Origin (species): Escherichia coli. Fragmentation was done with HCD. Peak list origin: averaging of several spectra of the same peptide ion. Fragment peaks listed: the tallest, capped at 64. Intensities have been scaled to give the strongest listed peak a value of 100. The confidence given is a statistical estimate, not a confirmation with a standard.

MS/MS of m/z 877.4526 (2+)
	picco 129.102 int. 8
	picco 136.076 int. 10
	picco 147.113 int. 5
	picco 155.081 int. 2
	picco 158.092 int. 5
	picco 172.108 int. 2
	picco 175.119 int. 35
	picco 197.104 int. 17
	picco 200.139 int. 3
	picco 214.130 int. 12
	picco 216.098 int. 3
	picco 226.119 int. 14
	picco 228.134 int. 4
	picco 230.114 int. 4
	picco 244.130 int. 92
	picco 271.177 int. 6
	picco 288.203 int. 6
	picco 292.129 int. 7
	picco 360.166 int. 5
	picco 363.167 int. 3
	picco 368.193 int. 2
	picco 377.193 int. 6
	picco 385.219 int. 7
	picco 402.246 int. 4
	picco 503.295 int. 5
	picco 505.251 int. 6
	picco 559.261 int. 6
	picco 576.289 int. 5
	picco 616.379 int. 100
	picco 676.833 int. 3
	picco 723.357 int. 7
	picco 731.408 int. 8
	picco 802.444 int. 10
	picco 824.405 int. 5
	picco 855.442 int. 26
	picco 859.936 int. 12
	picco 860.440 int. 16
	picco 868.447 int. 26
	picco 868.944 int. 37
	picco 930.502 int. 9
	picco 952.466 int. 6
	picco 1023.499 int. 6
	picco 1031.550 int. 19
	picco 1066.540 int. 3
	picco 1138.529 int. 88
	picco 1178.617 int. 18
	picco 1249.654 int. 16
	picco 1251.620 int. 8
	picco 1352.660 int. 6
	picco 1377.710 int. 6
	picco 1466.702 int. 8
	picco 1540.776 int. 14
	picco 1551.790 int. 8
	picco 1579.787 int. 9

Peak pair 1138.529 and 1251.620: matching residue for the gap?
Peak-to-peak difference 113.091; matches leucine or isoleucine (L/I), residue mass 113.084.

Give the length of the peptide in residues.
The peptide has 15 residues.

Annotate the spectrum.
y1 at 175.119, y2 at 288.203, y3 at 402.246, y4 at 503.295, y5 at 616.379, y6 at 731.408, y7 at 802.444, y8 at 930.502, y9 at 1031.550, y10 at 1178.617, y11 at 1249.654, y12 at 1377.710, y13 at 1540.776, b2 at 214.130, b3 at 377.193, b4 at 505.251, b5 at 576.289, b6 at 723.357, b7 at 824.405, b8 at 952.466, b9 at 1023.499, b10 at 1138.529, b11 at 1251.620, b12 at 1352.660, b12++ at 676.833, b13 at 1466.702, b14 at 1579.787, y1-NH3 at 158.092, y2-NH3 at 271.177, y3-NH3 at 385.219, b2-NH3 at 197.104, b3-NH3 at 360.166, b5-NH3 at 559.261, a14 at 1551.790, parent-H2O++ at 868.447, parent-NH3++ at 868.944, NL-CO internal at 200.139, TN internal at 216.098, NL internal at 228.134, TQ internal at 230.114, YQ internal at 292.129, YQA internal at 363.167, immonium Y at 136.076

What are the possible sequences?
GRYQAFTQADLTNLR - 0.99